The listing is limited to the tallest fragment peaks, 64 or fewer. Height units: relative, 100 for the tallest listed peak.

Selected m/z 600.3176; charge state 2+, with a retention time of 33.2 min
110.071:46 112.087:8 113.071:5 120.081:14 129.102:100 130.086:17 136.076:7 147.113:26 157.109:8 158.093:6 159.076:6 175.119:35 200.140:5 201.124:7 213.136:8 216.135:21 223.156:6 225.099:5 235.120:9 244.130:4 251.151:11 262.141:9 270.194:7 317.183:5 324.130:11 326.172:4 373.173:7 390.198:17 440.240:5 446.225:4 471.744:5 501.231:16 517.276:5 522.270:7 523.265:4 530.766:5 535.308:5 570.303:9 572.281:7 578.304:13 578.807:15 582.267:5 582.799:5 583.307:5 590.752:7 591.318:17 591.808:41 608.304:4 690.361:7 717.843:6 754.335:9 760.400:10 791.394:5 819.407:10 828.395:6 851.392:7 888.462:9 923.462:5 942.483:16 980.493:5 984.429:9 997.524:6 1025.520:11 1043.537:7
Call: RTPLYEQHR
Posterior probability: 0.98
Molecular formula: C52H82N18O15
Calculated monoisotopic mass: 1198.6207 Da
Matched intensity: 34%
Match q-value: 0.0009
Measured neutral mass: 1198.621 Da
Peak labels:
* 110.071 = Imm-H
* 112.087 = Imm-R-NH3
* 136.076 = Imm-Y
* 157.109 = y1-H2O
* 158.093 = y1-NH3
* 175.119 = y1
* 440.240 = y3
* 471.744 = y7(2+)
* 522.270 = y8(2+)
* 591.318 = precursor-H2O(2+)
* 591.808 = precursor-NH3(2+)
* 760.400 = b6
* 888.462 = b7
* 942.483 = y7
* 997.524 = a8
* 1025.520 = b8
* 1043.537 = y8

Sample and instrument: The protein sample was treated with trypsin for digestion. The instrument was Orbitrap Exploris 480, and the fragmentation method was HCD.